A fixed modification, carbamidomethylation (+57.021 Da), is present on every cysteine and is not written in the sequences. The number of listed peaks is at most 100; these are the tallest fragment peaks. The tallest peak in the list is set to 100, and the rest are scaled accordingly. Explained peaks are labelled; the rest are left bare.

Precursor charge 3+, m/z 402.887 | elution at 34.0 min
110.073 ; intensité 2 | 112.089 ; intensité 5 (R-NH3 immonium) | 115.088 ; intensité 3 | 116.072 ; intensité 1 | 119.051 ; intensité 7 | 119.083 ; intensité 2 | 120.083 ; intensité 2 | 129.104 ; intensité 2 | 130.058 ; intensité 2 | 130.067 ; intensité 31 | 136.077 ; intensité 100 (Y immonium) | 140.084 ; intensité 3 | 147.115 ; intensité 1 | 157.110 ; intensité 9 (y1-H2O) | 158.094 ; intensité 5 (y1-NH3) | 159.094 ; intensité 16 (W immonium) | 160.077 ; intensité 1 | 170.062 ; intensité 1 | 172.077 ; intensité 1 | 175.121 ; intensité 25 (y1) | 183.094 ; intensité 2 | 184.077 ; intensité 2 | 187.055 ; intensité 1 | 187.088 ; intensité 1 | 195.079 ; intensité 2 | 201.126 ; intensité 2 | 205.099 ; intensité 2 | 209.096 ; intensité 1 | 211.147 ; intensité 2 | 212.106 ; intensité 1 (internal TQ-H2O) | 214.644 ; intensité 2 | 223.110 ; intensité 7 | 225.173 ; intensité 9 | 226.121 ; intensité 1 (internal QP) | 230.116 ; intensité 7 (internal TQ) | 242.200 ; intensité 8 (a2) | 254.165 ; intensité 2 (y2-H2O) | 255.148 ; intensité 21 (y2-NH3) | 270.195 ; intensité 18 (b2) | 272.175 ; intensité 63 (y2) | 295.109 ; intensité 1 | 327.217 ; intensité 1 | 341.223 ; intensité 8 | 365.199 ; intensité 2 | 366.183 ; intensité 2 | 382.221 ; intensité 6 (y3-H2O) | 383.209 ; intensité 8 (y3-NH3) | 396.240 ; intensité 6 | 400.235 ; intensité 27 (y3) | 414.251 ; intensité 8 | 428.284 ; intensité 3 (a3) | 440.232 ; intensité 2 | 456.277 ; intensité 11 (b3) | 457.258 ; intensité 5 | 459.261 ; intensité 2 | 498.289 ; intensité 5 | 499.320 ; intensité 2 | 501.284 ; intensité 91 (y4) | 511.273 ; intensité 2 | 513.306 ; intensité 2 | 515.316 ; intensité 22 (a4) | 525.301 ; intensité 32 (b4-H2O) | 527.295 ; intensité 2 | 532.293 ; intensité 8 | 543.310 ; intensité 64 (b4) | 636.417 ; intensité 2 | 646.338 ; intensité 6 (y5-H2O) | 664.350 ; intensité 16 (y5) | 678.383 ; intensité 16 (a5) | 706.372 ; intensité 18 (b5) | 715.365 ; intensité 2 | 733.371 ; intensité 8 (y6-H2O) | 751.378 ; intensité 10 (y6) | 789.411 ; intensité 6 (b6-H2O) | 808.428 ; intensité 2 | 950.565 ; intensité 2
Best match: RIWSYTQPR
ID confidence: 0.99
Modifications: none
Elemental formula: C55H83N17O14
Calculated monoisotopic mass: 1205.6305 Da
Backbone bonds with an ion: 7 of 8
Source protein: Interleukin-17 receptor C (IL17RC, Q8NAC3)
Neutral mass: 1205.639 Da

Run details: Source organism: Homo sapiens. Ion dissociation was performed by HCD.